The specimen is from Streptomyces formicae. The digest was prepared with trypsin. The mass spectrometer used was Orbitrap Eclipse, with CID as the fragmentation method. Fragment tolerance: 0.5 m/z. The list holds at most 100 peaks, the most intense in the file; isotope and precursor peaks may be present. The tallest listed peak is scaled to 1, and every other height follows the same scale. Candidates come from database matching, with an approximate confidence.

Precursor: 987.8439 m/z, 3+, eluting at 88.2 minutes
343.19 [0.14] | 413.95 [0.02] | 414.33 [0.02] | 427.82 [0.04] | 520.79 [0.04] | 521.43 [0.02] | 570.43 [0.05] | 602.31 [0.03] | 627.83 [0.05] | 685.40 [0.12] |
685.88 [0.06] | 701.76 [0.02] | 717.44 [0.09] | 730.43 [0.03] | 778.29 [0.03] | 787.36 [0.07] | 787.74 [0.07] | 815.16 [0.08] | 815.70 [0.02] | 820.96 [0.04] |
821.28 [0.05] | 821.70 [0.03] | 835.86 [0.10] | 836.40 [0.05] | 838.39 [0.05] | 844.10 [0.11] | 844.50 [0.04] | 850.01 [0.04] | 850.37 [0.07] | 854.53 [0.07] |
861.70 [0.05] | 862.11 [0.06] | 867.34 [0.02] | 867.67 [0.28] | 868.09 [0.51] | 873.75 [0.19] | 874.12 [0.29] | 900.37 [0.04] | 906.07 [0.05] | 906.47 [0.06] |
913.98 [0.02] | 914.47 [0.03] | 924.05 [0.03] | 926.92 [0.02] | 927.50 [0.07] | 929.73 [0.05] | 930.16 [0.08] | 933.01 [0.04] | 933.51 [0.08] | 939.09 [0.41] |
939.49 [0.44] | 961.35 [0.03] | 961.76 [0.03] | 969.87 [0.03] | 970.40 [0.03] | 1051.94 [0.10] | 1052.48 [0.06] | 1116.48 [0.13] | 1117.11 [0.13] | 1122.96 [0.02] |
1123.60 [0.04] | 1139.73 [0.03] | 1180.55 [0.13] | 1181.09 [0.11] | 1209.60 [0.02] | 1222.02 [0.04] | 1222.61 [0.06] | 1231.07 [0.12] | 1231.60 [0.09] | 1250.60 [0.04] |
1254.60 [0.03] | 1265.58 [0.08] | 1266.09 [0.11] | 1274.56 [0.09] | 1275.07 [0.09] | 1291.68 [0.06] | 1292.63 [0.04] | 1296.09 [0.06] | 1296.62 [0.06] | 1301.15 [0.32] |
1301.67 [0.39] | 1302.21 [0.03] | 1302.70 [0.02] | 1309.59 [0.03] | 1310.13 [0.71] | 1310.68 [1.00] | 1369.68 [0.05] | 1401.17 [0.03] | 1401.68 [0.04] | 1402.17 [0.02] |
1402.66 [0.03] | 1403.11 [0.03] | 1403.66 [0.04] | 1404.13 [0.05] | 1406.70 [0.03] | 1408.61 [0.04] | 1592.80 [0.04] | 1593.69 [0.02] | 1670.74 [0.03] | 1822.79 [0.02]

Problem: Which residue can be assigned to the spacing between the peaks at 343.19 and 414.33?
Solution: The match is alanine (A): gap 71.14, residue mass 71.04.

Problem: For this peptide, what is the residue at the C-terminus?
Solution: That is glutamine (Q).

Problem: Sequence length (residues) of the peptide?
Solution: 20 amino acid residues.

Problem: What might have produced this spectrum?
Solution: (tmtpro)-LAIDHWVDDWDK(tmtpro)EQTSAPVQ
Estimated probability: 99%

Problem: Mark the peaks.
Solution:
* 343.19 = y3
* 414.33 = y4
* 730.43 = y7
* 1291.68 = y9
* 1406.70 = y10
* 1592.80 = y11
* 1822.79 = y13
* 717.44 = b4
* 1139.73 = b7
* 1254.60 = b8
* 1369.68 = b9
* 685.40 = b9^2+
* 1670.74 = b11
* 835.86 = b11^2+
* 1051.94 = b12^2+
* 1116.48 = b13^2+
* 1231.07 = b15^2+
* 1275.07 = b16^2+
* 1310.13 = b17^2+
* 874.12 = b17^3+
* 939.49 = b19^3+
* 1265.58 = b16-H2O^2+
* 1301.15 = b17-H2O^2+
* 1180.55 = y17^2+ or b14^2+
* 1292.63 = y9 13C
* 1593.69 = y11 13C

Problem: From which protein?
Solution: Beta-galactosidase (KY5_7374, A0A291QLF4), residues 127 to 146.